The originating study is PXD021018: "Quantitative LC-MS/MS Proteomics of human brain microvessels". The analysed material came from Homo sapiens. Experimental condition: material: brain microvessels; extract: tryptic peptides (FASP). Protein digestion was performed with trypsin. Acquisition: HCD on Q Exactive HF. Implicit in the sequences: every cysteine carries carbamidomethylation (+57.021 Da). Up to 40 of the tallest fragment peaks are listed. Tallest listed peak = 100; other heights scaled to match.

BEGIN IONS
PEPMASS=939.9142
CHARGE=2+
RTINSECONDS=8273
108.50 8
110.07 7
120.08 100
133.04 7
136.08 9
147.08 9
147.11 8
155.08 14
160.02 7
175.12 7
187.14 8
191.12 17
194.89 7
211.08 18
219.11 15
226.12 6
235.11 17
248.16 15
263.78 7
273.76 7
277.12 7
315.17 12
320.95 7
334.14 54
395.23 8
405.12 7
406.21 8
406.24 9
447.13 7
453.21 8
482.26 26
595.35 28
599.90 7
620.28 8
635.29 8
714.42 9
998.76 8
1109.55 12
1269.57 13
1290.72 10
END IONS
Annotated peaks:
- 147.11: y1+ +K
- 248.16: y2+ +T
- 395.23: y3+ +F
- 482.26: y4+ +S
- 595.35: y5+ +L
- 1109.55: y10+
- 1269.57: y11+ +C
- 635.29: y11++
- 219.11: b2+ +FA
- 334.14: b3+ +D
- 191.12: a2+
- 235.11: SF internal
- 277.12: FE internal
- 447.13: CGND internal
- 120.08: Imm-F
- 133.04: Imm-C(cam)
Best candidate: FADFECGNDVELSFTK (prob. 99%)
Modifications: only the fixed ones; Mass error: -0.2 ppm; Explained intensity: 62%; Cleavages seen: 9 of 15; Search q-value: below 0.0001; Protein: Heterogeneous nuclear ribonucleoprotein U-like protein 1 (HNRNPUL1, Q9BUJ2); Residues: 332-347; Protein's organism: Homo sapiens; Cleavage: one end was not made by the enzyme; Residues the ladder does not order: F1-A2, F4-E5, G7-E11